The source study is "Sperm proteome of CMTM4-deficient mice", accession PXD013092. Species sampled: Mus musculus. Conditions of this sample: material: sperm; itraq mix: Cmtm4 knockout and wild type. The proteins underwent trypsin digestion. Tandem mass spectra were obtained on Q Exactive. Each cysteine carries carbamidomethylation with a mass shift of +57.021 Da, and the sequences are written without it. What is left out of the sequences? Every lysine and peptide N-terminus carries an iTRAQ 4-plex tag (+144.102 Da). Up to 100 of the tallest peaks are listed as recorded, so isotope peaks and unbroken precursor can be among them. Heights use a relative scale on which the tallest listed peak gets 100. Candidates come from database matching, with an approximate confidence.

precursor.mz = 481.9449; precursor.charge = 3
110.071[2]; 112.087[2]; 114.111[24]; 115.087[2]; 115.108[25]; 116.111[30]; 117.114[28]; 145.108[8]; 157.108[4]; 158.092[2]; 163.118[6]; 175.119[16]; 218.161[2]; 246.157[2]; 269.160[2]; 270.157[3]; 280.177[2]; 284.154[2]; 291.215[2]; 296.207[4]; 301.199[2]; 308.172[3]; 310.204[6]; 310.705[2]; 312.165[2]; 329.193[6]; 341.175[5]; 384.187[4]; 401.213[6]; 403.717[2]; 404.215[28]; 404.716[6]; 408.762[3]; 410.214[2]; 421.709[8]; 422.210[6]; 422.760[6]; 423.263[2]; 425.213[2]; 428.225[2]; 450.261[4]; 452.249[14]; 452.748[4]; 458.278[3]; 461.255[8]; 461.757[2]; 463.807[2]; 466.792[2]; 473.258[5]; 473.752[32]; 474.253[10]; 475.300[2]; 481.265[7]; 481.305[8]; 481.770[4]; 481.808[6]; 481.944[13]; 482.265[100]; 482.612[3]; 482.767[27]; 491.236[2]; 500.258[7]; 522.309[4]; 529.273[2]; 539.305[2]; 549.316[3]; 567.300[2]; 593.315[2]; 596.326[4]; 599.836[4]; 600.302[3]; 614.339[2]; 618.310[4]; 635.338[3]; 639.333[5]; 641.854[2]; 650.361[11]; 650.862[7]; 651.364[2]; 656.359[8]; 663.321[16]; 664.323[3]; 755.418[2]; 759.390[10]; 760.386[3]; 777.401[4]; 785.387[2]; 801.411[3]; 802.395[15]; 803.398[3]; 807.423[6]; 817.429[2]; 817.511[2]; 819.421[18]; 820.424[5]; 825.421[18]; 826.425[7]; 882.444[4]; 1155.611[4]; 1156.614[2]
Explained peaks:
m/z 112.087: R-NH3 immonium
m/z 114.111: reporter ion
m/z 115.108: reporter ion
m/z 116.111: reporter ion
m/z 117.114: reporter ion
m/z 145.108: tag ion
m/z 157.108: y1-H2O
m/z 158.092: y1-NH3
m/z 175.119: y1
m/z 218.161: a1
m/z 246.157: b1
m/z 301.199: b3-H2O++
m/z 310.204: b3++
m/z 310.705: b3++ isotope
m/z 329.193: b2-H2O
m/z 384.187: y3-NH3
m/z 401.213: y3
m/z 422.760: b5++
m/z 423.263: b5++ isotope
m/z 425.213: int. PQAQ
m/z 458.278: b6++
m/z 481.944: prec+++
m/z 522.309: b7++
m/z 529.273: y4
m/z 549.316: y8++
m/z 599.836: y9++
m/z 825.421: y7
m/z 826.425: y7 isotope
Candidate: TTKPQAQPER
Est. probability: 0.99
PTMs: only the fixed ones
Chemical formula: C56[13C]6H106N18[15N]2O19
Monoisotopic mass: 1442.8085 Da
Backbone bonds with an ion: 7 of 9
Protein: Ferrochelatase, mitochondrial (Fech, P22315)
Protein positions: 54-63
Protein's organism: Mus musculus